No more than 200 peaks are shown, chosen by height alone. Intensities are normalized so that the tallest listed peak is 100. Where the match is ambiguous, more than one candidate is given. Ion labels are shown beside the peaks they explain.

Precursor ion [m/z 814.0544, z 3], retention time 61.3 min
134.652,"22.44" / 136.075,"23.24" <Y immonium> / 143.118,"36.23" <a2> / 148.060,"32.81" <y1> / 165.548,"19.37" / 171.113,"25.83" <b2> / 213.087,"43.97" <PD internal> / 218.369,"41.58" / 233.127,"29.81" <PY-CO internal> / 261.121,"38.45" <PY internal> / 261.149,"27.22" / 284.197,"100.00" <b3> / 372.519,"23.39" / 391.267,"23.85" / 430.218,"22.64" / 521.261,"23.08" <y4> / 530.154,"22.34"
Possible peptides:
- GLLIPDLSQPDPNDNSNEPYLE | 60%
Measured neutral mass: 2439.141 Da

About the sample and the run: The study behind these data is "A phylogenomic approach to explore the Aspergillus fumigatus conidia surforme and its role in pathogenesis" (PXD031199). The sample: material: conidial surface peptides (trypsin shaving); medium: potato dextrose agar. The proteins underwent trypsin digestion. Recorded on Q Exactive HF.